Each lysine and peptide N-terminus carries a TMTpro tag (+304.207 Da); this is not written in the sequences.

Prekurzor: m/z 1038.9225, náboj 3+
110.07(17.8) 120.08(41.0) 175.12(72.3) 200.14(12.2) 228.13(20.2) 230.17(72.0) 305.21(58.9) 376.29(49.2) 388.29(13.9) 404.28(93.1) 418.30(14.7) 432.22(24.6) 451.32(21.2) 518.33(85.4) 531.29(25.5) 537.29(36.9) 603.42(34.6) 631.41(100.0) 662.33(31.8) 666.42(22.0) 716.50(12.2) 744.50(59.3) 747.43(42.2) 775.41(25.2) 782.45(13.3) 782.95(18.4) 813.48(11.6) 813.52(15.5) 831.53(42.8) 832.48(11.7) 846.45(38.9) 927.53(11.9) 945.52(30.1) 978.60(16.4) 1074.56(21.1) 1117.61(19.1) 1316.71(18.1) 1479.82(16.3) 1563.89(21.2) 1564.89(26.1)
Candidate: VNLLSFTGSTQVGKEVALMVQER [0.99]
Modified residues: only the fixed ones
Elemental formula: C125[13C]14H234N32[15N]4O41S
Monoisotopic mass: 3113.7404 Da
Explained intensity: 75%
Precursor neutral mass: 3113.746 Da
Residues the ladder does not order: T7-V12, G13-K14, Q21-E22
Annotated peaks: 631.41: b3, 404.28: b1, 518.33: b2, 175.12: y1, 744.50: b4, 305.21: intact tag, 376.29: a1, 831.53: b5, 120.08: F immonium, 846.45: y7, 603.42: a3, 662.33: y5, 945.52: y8, 1564.89: y11 iso1, 531.29: y4, 775.41: y6, 432.22: y3, 1563.89: y11, 1074.56: y9, 228.13: int(NL), 782.95: y11(2+) iso1, 978.60: b6, 813.52: b5-H2O, 782.45: y11(2+), 200.14: int(NL-CO), 716.50: a4

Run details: Sample from Mus musculus. Digestion of the proteins employed trypsin. The fragmentation method was HCD, and the measurements were made on Orbitrap Exploris 480.